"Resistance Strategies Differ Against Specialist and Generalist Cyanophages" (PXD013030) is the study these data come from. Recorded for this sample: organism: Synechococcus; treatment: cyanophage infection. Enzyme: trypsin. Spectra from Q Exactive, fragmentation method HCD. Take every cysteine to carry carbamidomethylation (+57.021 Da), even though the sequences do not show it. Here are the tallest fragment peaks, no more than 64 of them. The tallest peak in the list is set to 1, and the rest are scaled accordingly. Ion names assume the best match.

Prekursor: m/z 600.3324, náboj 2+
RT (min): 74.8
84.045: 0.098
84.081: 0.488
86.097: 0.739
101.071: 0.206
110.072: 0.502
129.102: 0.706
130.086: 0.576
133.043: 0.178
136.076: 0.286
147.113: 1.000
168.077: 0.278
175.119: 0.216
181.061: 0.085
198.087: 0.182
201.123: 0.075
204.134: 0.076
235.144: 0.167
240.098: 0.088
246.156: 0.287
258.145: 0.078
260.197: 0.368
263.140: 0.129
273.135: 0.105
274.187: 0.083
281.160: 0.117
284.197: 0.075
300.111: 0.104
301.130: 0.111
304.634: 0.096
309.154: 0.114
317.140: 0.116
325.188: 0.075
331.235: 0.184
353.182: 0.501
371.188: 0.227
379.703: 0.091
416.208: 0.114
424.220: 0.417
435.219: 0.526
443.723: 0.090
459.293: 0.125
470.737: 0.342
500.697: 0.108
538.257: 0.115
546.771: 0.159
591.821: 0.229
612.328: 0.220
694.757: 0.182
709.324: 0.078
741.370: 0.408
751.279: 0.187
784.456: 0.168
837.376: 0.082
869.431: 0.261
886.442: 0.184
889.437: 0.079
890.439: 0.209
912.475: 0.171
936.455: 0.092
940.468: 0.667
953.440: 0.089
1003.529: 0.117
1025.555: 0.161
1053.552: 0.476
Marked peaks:
ion	m/z
y1	147.113
y2	260.197
y3	331.235
y4	459.293
y7	784.456
b2	317.140
b3	416.208
b5	612.328
b6	741.370
b6++	371.188
b7	869.431
b7++	435.219
b8	940.468
b8++	470.737
b9	1053.552
y1-H2O	129.102
y1-NH3	130.086
b2-NH3	300.111
a1	133.043
a8	912.475
a9	1025.555
precursor-NH3++	591.821
Imm-E-H2O	84.045
Imm-K-NH3	84.081
Imm-L/I	86.097
Imm-Q	101.071
Proposed peptides: {"CRVPVEQALK": "99%"}
Modifications: only the fixed ones | Mass error: +0.8 ppm | Order not fixed by the main ion series: C1-R2, P4-V5